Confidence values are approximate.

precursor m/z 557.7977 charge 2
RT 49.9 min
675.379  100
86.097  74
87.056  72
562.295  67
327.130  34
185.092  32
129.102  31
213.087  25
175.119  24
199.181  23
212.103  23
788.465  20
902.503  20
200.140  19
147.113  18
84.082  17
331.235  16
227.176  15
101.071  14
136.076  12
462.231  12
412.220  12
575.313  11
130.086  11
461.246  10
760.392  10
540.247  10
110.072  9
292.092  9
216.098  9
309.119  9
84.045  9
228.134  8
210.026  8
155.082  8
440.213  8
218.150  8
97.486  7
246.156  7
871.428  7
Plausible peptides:
  DPNIITNTAR [secure, 99%]
PTMs: none | Theoretical neutral mass: 1113.5778 Da | Precursor error: +2.7 ppm | Share of listed intensity explained: 73% | Cleavages seen: 7 of 9 | Observed mass: 1113.581 Da | Order not shown by the fragments: D1-P2, N7-T8
Annotated peaks: {"L/I immonium": 86.097, "N immonium": 87.056, "y1": 175.119, "a2": 185.092, "internal II-CO": 199.181, "internal NI-CO": 200.140, "internal PN": 212.103, "b2": 213.087, "internal TN": 216.098, "internal II": 227.176, "internal NI": 228.134, "y2": 246.156, "b3-H2O": 309.119, "b3": 327.130, "a4": 412.220, "b4": 440.213, "y4": 461.246, "y5": 562.295, "y6": 675.379, "y7": 788.465, "y8": 902.503}

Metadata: The sample: organism: Montipora capitata; material: coral tissue and skeletal matrix. For digestion, trypsin was used. Which instrument and fragmentation? Q Exactive and HCD.